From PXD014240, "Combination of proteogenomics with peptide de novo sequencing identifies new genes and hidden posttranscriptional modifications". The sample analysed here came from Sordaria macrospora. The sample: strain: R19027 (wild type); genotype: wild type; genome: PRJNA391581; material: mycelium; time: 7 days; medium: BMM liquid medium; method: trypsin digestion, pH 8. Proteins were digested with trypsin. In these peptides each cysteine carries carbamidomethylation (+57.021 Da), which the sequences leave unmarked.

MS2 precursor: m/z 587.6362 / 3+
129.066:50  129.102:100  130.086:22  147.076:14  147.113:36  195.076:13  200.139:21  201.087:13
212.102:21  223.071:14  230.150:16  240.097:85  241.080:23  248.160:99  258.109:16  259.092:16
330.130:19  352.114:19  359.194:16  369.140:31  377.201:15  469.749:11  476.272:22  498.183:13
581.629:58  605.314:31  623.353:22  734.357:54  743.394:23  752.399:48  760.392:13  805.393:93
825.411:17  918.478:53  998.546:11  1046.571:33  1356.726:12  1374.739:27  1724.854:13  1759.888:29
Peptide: EQEEAKKLAEEVETK, 0.99
Molecular formula: C74H125N19O30
Error: +1.6 ppm
Intensity explained: 84%
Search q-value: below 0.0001
Taxon: Sordaria macrospora
Interpreted peaks: 147.11 y1, 248.16 y2, 377.20 y3, 476.27 y4, 605.31 y5, 734.36 y6, 805.39 y7, 918.48 y8, 1046.57 y9, 623.35 y11(2+), 1374.74 y12, 752.40 y13(2+), 258.11 b2, 129.10 y1-H2O, 130.09 y1-NH3, 230.15 y2-H2O, 359.19 y3-H2O, 1356.73 y12-H2O, 743.39 y13-H2O(2+), 240.10 b2-H2O, 241.08 b2-NH3, 369.14 b3-H2O, 498.18 b4-H2O, 825.41 b7-H2O, 469.75 b8-H2O(2+), 581.63 precursor-H2O(3+), 200.14 int AK, 201.09 int EA, 259.09 int EE, 330.13 int EEA